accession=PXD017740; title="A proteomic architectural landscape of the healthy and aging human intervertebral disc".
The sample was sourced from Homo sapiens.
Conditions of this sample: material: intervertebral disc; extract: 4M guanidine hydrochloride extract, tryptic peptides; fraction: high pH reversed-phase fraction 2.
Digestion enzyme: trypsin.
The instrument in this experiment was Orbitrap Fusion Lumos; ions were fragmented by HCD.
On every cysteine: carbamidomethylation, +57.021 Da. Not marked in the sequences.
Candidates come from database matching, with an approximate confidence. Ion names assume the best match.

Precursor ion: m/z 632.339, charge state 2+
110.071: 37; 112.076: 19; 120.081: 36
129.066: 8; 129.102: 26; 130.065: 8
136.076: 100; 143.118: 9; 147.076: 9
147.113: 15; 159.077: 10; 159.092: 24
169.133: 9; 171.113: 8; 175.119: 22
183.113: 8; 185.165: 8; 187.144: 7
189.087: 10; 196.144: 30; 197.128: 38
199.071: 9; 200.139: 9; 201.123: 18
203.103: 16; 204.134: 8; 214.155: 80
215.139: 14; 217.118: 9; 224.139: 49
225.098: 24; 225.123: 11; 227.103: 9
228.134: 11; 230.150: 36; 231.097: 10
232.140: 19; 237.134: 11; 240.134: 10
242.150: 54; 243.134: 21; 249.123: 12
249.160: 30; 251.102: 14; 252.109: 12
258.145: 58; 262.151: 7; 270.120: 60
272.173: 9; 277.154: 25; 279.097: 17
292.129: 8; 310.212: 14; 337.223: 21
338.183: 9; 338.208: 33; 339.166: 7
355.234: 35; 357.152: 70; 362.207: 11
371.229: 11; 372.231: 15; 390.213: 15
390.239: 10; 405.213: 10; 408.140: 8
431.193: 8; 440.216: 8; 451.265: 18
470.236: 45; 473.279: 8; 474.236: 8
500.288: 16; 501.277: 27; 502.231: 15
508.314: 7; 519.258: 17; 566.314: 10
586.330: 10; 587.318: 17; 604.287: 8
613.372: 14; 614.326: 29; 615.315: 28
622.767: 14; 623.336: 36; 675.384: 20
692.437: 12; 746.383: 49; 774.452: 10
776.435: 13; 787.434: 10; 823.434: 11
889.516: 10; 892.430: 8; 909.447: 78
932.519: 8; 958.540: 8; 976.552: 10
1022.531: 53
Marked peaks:
270.120 → y2
357.152 → y3
470.236 → y4
746.383 → y6
909.447 → y7
1022.531 → y8
242.150 → b2
355.234 → b3
566.314 → b9^2
252.109 → y2-H2O
224.139 → b2-H2O
225.123 → b2-NH3
337.223 → b3-H2O
338.208 → b3-NH3
500.288 → b4-H2O
613.372 → b5-H2O
776.435 → b6-H2O
889.516 → b7-H2O
976.552 → b8-H2O
214.155 → a2
623.336 → prec-H2O^2
183.113 → int. LS-H2O
201.123 → int. LS
225.098 → int. SH
249.160 → int. IY-CO
277.154 → int. IY
338.183 → int. LSH
390.239 → int. LIY
440.216 → int. YLY
110.071 → imm(H)
136.076 → imm(Y)
Proposed peptide: QLIYLYLSHN (confidence 99%)
Modifications: none
Elemental formula: C60H90N14O16
Backbone bonds with an ion: 7 of 9
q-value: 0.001
Protein: Chondroadherin (CHAD, O15335)
Organism: Homo sapiens
Neutral mass: 1262.663 Da
Termini: one end was not made by the enzyme
Residues the ladder does not order: Q1-L2, L5-Y6